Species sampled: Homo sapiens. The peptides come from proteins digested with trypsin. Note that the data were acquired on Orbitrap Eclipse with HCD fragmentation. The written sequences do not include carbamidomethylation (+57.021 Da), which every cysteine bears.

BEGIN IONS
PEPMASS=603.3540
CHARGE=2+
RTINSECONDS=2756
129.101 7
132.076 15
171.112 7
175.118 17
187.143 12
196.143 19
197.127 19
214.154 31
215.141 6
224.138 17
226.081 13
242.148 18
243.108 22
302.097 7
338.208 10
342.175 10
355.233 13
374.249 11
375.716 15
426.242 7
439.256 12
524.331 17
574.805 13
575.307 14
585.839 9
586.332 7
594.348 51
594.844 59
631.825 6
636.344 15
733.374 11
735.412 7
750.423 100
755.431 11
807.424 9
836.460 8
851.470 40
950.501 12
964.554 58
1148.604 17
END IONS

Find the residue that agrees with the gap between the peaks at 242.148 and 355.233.
Peak-to-peak difference 113.085; matches leucine or isoleucine (L/I), residue mass 113.084.

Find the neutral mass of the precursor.
1204.693 Da, which is the difference m/z − 1.00728 multiplied by 2.

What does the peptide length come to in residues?
Residue count: 10.

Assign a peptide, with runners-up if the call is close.
QLLTPEHVLR
Estimated confidence: 0.99

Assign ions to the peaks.
ion	m/z
y(1)	175.118
a(2)	214.154
b(2)-H2O	224.138
b(2)	242.148
b(3)-NH3	338.208
b(3)	355.233
y(6)++	375.716
y(7)++	426.242
b(4)-NH3	439.256
y(4)	524.331
prec-H2O++	594.348
prec-NH3++	594.844
y(5)-NH3	636.344
y(6)	750.423
y(7)	851.470
y(8)	964.554
Probably co-isolated: NQVAMNPTNTVFDAKR (3+), giving b(2) 243.108, b(3) 342.175, y(3) 374.249, y(6) 735.412, y(7) 836.460, y(8) 950.501, y(10) 1148.604